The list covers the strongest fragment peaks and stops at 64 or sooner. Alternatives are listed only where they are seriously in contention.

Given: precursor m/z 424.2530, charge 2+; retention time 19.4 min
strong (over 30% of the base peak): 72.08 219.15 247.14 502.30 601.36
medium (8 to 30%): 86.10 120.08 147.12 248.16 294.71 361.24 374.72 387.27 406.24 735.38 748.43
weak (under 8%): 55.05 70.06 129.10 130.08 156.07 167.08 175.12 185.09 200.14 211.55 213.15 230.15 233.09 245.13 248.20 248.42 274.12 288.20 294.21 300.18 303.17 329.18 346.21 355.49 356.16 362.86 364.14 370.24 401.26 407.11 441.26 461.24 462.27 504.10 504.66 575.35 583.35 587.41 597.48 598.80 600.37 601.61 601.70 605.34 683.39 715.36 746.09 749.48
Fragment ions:
immonium V 72.08
immonium L/I 86.10
immonium F 120.08
y1 175.12
a2 219.15
b2 247.14
y2 288.20
b3 346.21
y3-NH3 370.24
y6 2+ 374.72
y3 387.27
b4 461.24
y4 502.30
y5-H2O 583.35
y5 601.36
y6 748.43
Assignment: VFVDVIR
Conf.: high, 99%
Modified residues: none
Matched intensity: 68%
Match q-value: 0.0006
Order not fixed by the main ion series: none

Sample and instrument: Sample source (organism): Equus caballus. The enzyme used for digestion was trypsin. Ions fragmented via CID.